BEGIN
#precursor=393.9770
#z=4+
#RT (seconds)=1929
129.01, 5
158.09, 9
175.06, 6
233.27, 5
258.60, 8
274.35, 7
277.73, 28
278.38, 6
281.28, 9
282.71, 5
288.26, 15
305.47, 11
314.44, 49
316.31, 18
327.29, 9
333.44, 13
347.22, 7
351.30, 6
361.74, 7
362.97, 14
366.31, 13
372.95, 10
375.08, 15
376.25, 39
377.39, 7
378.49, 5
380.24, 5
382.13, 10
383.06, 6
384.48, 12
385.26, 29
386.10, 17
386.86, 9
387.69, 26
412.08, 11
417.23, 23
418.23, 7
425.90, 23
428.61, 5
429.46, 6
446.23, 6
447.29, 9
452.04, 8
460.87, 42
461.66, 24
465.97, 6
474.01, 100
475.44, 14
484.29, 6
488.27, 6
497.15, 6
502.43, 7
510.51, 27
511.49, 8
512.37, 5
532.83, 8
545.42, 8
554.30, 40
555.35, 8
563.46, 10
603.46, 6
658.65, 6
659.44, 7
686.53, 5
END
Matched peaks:
y_8^2: 474.01
b_5^2: 314.44
b_8^2: 460.87
y_4: 554.30
y_4^2: 277.73
b_9^2: 510.51
y_3: 417.23
y_8^3: 316.31
y_2: 288.26
b_6^2: 362.97
b_3-H2O: 366.31
b_3: 384.48
y_1-NH3: 158.09
y_5^2: 327.29
y_4+i: 555.35
y_3+i: 418.23
y_1: 175.06
Peptide matches:
1) RKVQDPPVVHELR (secure)
Molecular formula: C69H117N23O19; Calculated mass: 1571.8896 Da; Precursor mass error: -6.8 ppm; Share of listed intensity explained: 47%; Bonds covered: 8 of 12; Species: Homo sapiens; Neutral mass: 1571.879 Da

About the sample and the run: Sample origin: Homo sapiens. Digestion protease: trypsin. Acquisition: CID on LTQ Orbitrap Velos. MS2 resolution: low (0.5 m/z tolerance).